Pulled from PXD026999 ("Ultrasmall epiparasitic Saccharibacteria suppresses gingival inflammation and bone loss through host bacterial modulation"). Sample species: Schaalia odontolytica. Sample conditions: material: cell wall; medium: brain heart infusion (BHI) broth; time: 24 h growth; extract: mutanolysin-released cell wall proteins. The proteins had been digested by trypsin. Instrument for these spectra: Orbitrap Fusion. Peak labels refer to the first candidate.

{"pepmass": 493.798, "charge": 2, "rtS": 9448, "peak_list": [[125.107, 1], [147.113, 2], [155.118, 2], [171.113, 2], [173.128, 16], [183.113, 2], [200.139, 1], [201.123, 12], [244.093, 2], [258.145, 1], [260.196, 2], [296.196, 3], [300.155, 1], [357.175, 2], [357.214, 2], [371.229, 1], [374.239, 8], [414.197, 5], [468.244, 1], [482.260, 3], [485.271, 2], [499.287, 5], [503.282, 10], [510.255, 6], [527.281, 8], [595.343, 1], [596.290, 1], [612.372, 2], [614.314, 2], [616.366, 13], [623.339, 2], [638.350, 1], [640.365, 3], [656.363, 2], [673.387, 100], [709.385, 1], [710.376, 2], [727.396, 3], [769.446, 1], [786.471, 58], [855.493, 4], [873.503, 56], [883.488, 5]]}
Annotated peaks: 147.113: y1, 171.113: internal-IG, 173.128: a2, 183.113: b2-18, 201.123: b2, 244.093: internal-EN, 258.145: internal-SIG, 260.196: y2, 296.196: b3-18, 300.155: internal-GLE, 357.175: internal-LEN, 357.214: y3-17, 371.229: b4, 374.239: y3, 414.197: internal-GLEN, 485.271: y4-18, 503.282: y4, 595.343: b6-18, 616.366: y5, 656.363: y6-17, 673.387: y6, 709.385: b7-18, 710.376: b7-17, 727.396: b7, 769.446: y7-17, 786.471: y7, 855.493: y8-18, 873.503: y8
Call: LSIGLENIK, probability 99%
Modified residues: none; Chemical formula: C44H79N11O14; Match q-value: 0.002; Observed mass: 985.581 Da